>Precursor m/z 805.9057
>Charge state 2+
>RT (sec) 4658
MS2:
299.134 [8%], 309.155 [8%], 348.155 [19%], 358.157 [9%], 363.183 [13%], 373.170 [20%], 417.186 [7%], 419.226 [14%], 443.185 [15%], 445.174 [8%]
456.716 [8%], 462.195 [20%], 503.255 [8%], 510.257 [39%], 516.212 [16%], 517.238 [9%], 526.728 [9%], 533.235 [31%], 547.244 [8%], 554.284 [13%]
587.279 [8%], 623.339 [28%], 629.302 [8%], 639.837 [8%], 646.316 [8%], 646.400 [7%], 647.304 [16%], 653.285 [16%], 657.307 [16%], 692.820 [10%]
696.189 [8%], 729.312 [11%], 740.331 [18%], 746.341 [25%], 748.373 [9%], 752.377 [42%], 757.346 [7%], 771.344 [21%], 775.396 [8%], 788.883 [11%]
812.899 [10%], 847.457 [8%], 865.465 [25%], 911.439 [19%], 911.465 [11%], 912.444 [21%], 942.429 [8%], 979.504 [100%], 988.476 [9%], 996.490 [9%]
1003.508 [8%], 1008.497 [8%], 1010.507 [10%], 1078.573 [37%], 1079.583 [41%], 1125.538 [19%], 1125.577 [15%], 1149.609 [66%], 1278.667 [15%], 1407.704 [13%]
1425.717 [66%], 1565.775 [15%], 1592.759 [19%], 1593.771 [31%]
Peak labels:
y3 +ESK: 363.183
y4 +F: 510.257
y5 +I: 623.339
y6 +E: 752.377
y7 +L: 865.465
y8 +N: 979.504
y9 +V: 1078.573
y10 +A: 1149.609
y11 +E: 1278.667
y11^2+: 639.837
y12 +F: 1425.717
b4: 462.195
b5 +A: 533.235
b7 +VN: 746.341
b9 +LE: 988.476
y7-18: 847.457
y12-18: 1407.704
b4-17: 445.174
b5-17: 516.212
b7-17: 729.312
internal-FEA: 348.155
y9 M+1: 1079.583
Leading candidate: GQFEAVNLEIFESK (firm, 99%)
Modified residues: none; Formula: C73H111N17O24; Precursor mass error: -1.2 ppm; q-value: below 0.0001

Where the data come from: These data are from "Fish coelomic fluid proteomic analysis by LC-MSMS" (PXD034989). Enzymatic digestion was performed using trypsin. Data were collected on timsTOF Pro.